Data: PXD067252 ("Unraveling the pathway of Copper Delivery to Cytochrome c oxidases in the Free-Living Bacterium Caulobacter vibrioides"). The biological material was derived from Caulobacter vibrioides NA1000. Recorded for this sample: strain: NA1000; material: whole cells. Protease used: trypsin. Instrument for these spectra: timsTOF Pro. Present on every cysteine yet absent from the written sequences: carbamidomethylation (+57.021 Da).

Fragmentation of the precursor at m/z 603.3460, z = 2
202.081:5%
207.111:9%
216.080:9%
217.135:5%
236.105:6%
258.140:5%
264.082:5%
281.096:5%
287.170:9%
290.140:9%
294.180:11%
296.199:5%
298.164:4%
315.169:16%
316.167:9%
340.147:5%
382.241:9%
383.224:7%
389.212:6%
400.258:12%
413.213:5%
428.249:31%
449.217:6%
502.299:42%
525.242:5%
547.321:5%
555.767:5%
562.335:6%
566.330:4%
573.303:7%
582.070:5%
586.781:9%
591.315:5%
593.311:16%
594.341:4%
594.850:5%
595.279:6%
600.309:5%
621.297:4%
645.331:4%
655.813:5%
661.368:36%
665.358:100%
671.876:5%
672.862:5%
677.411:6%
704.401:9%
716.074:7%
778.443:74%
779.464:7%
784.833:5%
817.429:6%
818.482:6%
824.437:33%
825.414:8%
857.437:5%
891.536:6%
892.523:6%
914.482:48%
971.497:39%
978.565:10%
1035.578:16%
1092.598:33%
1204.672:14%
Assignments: 290.140 -> y2, 389.212 -> y3, 502.299 -> y4, 665.358 -> y5, 778.443 -> y6, 891.536 -> y7, 978.565 -> y8, 1035.578 -> y9, 1092.598 -> y10, 315.169 -> b4, 428.249 -> b5, 704.401 -> b7, 287.170 -> a4, 594.341 -> precursor-H2O++, 202.081 -> internal GGS
Matches:
1. IGGSLLYLVDR (confidence 99%)
Molecular formula: C55H92N14O16; Error: -3.4 ppm; Intensity explained: 45%; Bonds covered: 9 of 10; Source protein: 4-hydroxyphenylpyruvate dioxygenase (CCNA_02616, A0A0H3CB33); Location: 121-131; Observed mass: 1204.677 Da; Termini: one end was not made by the enzyme; Order not shown by the fragments: D10-R11